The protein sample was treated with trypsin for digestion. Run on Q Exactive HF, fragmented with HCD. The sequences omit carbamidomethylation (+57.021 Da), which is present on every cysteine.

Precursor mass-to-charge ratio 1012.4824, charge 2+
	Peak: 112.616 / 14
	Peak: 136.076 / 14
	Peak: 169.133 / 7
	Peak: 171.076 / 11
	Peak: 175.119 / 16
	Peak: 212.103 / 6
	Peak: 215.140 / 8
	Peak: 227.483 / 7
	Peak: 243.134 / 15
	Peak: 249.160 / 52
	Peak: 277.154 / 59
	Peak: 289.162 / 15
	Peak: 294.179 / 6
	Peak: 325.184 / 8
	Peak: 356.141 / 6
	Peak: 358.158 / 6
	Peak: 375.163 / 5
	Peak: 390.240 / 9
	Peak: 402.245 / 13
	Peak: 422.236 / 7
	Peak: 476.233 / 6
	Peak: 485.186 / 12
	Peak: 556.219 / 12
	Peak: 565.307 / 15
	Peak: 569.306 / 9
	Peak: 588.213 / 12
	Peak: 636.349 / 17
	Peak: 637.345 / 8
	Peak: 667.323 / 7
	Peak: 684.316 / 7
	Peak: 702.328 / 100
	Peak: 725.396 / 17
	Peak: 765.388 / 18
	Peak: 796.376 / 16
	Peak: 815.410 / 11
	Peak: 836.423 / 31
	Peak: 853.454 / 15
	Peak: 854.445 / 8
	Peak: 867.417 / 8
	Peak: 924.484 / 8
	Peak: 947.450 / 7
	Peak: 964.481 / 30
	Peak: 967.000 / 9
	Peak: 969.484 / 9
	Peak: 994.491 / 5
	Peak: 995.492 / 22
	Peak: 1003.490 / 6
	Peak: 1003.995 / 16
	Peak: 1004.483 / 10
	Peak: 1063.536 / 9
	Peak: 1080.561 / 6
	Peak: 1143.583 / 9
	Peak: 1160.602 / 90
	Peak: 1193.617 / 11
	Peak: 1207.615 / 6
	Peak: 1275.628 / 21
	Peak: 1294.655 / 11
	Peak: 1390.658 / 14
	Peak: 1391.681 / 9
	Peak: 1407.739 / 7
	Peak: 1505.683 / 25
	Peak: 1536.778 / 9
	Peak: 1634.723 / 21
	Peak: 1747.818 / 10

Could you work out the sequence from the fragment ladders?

Precursor (2+) at m/z 1012.4824: neutral mass 2022.950 Da.

From the C-terminus, the y series, with water plus one proton (19.018) as its origin:
y1 175.119: +156.101 = R
y2 289.162: +114.043 = N
y3 402.245: +113.083 = L/I
y4 565.307: +163.062 = Y
y5 636.349: +71.042 = A
y6 765.388: +129.039 = E
y7 836.423: +71.035 = A
y8 964.481: +128.058 = Q
y10 1160.602: +196.121 = a gap (could be P + V, in either order)
y11 1275.628: +115.026 = D
y12 1390.658: +115.030 = D
y13 1505.683: +115.025 = D
y14 1634.723: +129.040 = E
y15 1747.818: +113.095 = L/I
From the end of the y ladder to the whole peptide (MH+): 276.14 = a gap (could be L/I + Y, in either order)

b ions, from the N-terminus, starting at a proton (1.007):
b2 277.154: +276.147 = a gap (could be L/I + Y, in either order)
b3 390.240: +113.086 = L/I

Reading, N- to C-terminus: [gap 276.147]LEDDD[gap 196.121]QAEAYLNR (unresolved stretches are given as masses). Read L as L or I.

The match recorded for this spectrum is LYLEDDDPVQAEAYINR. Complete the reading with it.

Gap 276.147 -> LY (276.147)
Gap 196.121 -> PV (196.121)
Whole peptide: calculated 2022.953 Da, measured 2022.950.

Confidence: 0.99
Marked peaks: immonium Y (136.076); y_1 (175.119); int LE-CO (215.140); int LE (243.134); a_2 (249.160); b_2 (277.154); y_2 (289.162); int PVQ (325.184); int LED (358.158); b_3 (390.240); y_3 (402.245); y_4 (565.307); y_5 (636.349); y_6 (765.388); y_7 (836.423); y_8-NH3 (947.450); y_8 (964.481); y_10-NH3 (1143.583); y_10 (1160.602); y_11 (1275.628); y_12 (1390.658); y_13 (1505.683); y_14 (1634.723); y_15 (1747.818)